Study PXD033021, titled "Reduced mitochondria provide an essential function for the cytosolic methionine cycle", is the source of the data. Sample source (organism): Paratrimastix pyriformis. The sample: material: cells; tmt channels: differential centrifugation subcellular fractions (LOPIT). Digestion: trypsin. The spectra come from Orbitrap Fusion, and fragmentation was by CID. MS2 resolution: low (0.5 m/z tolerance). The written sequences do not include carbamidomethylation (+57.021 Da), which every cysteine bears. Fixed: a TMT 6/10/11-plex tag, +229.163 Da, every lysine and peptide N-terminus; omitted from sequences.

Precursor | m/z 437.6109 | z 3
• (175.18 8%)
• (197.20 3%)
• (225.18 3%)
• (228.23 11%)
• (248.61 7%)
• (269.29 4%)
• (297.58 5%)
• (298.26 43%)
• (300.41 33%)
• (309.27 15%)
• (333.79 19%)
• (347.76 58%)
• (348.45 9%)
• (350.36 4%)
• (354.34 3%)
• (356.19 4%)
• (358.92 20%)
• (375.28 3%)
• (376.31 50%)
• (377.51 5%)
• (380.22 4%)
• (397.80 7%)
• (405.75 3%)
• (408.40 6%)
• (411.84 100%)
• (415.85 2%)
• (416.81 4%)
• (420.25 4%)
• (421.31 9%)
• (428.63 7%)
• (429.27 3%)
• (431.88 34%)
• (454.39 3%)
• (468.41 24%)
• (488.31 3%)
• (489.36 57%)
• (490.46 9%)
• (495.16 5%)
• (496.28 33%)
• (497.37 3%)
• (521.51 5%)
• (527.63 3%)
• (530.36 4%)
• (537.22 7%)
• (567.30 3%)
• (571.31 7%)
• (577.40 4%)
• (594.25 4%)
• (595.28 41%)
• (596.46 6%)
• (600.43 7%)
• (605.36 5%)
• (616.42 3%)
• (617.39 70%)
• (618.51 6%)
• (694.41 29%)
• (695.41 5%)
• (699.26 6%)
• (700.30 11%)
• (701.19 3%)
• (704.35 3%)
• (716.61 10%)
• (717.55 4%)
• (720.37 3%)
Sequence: EHVVQLK (confident)
Molecular formula: C54[13C]8H105N13[15N]2O15; Precursor mass error: -1.1 ppm; Share of listed intensity explained: 70%; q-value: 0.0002; Source protein: DExH-box ATP-dependent RNA helicase DExH11 (PAPYR_3810, A0ABQ8UNQ2)
Annotated peaks:
m/z 298.26: b3²⁺
m/z 309.27: y3²⁺
m/z 347.76: b4²⁺
m/z 358.92: y4²⁺
m/z 376.31: y1
m/z 377.51: y1 13C
m/z 411.84: b5²⁺
m/z 431.88: parent-H2O³⁺
m/z 489.36: y2
m/z 490.46: y2 13C
m/z 496.28: b2
m/z 497.37: b2 13C
m/z 567.30: a3
m/z 595.28: b3
m/z 596.46: b3 13C
m/z 600.43: y3-NH3
m/z 617.39: y3
m/z 618.51: y3 13C
m/z 694.41: b4
m/z 695.41: b4 13C
m/z 716.61: y4
m/z 717.55: y4 13C